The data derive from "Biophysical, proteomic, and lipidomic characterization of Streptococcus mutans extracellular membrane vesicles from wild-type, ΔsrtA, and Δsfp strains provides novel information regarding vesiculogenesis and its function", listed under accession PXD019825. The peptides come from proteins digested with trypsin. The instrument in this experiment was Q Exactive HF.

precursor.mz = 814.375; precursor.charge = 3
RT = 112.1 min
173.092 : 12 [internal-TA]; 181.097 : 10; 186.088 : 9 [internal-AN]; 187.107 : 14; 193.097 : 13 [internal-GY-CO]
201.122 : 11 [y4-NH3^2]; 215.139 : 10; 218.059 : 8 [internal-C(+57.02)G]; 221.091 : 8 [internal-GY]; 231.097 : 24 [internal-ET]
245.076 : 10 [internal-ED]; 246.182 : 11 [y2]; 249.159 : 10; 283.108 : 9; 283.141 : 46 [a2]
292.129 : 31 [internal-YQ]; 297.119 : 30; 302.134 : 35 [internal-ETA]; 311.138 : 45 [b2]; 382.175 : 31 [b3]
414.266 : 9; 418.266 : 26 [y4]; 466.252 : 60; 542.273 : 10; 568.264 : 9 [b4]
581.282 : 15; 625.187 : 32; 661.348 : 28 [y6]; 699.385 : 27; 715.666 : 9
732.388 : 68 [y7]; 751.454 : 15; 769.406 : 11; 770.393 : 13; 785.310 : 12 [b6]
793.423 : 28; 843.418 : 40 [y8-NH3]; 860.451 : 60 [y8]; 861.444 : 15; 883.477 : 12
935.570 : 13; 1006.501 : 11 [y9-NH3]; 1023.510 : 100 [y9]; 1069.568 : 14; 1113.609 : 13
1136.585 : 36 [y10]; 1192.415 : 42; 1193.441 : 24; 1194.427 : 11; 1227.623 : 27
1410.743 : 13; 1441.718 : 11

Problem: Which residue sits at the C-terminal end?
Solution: The residue is lysine (K).

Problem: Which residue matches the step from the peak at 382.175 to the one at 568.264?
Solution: The step is 186.089; tryptophan (W) has residue mass 186.079 and matches it.

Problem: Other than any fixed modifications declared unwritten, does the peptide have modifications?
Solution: Yes. Modification(s): carbamidomethylation on C5.

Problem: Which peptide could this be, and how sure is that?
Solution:
* FYAWC(+57.02)GYEDILYQANETAVK 99%

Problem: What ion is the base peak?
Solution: Ion y9 is the peak at m/z 1023.510: the last 9 residues (YQANETAVK), charge 1+.

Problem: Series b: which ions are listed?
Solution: b2, b3, b4 and b6.

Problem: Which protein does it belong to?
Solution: Esterase family protein (IGS65_001445, A0AAX1K348), residues 199 to 218.

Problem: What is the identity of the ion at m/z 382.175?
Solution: What appears at m/z 382.175 is b3, namely the first 3 residues (FYA), charge 1+.